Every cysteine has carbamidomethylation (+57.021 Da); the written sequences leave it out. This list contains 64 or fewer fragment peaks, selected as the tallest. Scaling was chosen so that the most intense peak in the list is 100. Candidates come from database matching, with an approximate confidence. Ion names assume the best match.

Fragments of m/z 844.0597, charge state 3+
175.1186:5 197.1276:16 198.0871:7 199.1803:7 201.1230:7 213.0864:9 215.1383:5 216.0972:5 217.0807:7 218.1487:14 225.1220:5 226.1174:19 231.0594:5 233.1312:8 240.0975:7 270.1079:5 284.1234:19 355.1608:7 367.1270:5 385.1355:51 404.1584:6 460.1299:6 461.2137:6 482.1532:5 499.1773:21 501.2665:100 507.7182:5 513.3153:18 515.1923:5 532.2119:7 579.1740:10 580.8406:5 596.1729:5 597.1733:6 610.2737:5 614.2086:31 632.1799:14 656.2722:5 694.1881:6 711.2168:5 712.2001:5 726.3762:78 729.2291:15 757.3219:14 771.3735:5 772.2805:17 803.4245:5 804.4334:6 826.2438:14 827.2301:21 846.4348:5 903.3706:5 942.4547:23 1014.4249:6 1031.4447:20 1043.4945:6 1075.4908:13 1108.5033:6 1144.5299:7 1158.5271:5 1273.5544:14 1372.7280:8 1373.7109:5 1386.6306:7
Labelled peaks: 218.1487 = y2 +AK, 501.2665 = y5 +PGE, 726.3762 = y7 +PQ, 942.4547 = y9 +SE, 1043.4945 = y10 +T, 1158.5271 = y11 +D, 1273.5544 = y12 +D, 1386.6306 = y13 +L, 1031.4447 = b8, 1144.5299 = b9 +I, 201.1230 = y2-NH3, 225.1220 = b2-H2O, 757.3219 = b6-H2O, 1014.4249 = b8-NH3, 215.1383 = a2, 217.0807 = int(DT), 226.1174 = int(PQ), 231.0594 = int(DD), 284.1234 = int(PGE), 355.1608 = int(EPQ), 404.1584 = int(QQM(ox))
Top hit: ELEQQM(ox)QQILDDTSEPQPGEAK
Posterior probability: 90%
Molecular formula: C104H168N28O43S; Theoretical neutral mass: 2529.1541 Da; Precursor error: +1.3 ppm; Backbone bonds with an ion: 9 of 21; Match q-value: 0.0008; Measured neutral mass: 2529.157 Da; Residues the ladder does not order: E1-Q8, S14-E15, P16-Q17, P18-E20, A21-K22

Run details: The biological source of the sample is Mus musculus. The study asks how Anks3 mediates cilia-dependent polycystin signaling in the kidney. Anks3 was immunoprecipitated from primary kidney cell cultures of an inducible Pkd1 conditional mouse line, with (Pkd1 knockout) or without (wild type) in vitro doxycycline induction, three mice each. The Anks3 interactors and phosphorylation changes were compared by label-free proteomics. Conditions of this sample: strain: Pkd1 flox/flox; Pax8rtTA; TetOCre; material: primary kidney cell culture; extract: anti-Anks3 immunoprecipitate, 75 kDa gel band. Cleaved with trypsin. Instrument for these spectra: Q Exactive Plus.